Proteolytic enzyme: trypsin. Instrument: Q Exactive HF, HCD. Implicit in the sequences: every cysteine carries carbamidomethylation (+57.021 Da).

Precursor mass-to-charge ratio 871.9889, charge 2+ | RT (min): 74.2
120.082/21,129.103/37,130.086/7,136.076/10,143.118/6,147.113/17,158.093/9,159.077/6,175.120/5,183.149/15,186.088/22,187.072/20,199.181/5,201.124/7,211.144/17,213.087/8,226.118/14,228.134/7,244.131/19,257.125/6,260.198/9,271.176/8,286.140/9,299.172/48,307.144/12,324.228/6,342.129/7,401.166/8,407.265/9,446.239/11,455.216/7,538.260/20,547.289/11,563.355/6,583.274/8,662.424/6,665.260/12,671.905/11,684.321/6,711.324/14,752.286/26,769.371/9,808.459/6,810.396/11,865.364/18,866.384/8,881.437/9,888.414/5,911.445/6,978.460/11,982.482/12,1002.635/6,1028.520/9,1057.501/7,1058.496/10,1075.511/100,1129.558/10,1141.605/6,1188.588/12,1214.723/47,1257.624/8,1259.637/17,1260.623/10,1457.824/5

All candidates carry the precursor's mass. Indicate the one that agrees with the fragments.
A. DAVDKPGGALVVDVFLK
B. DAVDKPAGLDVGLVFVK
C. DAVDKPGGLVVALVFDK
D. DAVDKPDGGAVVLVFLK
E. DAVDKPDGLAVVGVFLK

Candidate E.

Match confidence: firm
Annotated peaks: 120.082 = Imm-F | 129.103 = y1-H2O | 130.086 = y1-NH3 | 147.113 = y1 | 159.077 = a2 | 187.072 = b2 | 260.198 = y2 | 286.140 = b3 | 401.166 = b4 | 407.265 = y3 | 563.355 = y5 | 662.424 = y6 | 671.905 = y13++ | 911.445 = b9 | 982.482 = b10 | 1002.635 = y10 | 1214.723 = y12 | 1457.824 = y14